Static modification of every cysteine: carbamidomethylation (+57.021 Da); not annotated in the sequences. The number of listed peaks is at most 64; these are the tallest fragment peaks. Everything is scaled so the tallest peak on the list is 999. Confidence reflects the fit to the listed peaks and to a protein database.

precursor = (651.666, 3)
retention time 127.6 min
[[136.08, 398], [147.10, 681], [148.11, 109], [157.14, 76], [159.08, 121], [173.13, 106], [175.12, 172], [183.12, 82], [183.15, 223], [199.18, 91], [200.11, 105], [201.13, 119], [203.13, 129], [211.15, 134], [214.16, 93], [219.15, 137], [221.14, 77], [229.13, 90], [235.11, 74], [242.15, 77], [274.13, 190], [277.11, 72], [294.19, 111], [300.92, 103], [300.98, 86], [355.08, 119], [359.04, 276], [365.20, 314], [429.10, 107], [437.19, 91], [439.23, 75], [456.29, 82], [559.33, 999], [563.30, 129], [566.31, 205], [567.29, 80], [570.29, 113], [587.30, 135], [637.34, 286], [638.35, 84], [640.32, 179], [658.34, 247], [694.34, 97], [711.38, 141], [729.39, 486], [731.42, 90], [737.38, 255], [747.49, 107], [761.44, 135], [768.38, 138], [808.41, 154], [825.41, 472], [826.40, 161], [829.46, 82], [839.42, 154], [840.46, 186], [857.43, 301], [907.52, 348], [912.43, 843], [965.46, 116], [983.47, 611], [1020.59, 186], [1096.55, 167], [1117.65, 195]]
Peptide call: QLVDMAAQIASGMAYVER
Confidence in the match: 90%
Mods: none; Monoisotopic mass: 1951.9496 Da; Protein: Proto-oncogene tyrosine-protein kinase Src (SRC, P12931); Protein positions: 365-382; Observed mass: 1951.976 Da; Specificity: one end was not made by the enzyme
Ions assigned:
- 136.08: immonium Y
- 175.12: y1
- 214.16: a2
- 242.15: b2
- 274.13: MAA internal
- 439.23: b4-NH3
- 566.31: y4
- 587.30: b5
- 637.34: y5
- 640.32: b6-H2O
- 658.34: b6
- 768.38: y6
- 825.41: y7
- 839.42: b8-H2O
- 857.43: b8
- 912.43: y8
- 965.46: y9-H2O
- 983.47: y9
- 1096.55: y10

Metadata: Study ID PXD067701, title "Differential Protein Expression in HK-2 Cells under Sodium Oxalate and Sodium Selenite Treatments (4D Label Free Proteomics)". The sample comes from Homo sapiens. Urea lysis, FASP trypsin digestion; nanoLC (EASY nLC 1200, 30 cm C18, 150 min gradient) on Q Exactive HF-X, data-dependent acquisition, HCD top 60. Recorded for this sample: strain: HK-2; material: cells. Protein cleavage by trypsin. Ions fragmented via HCD.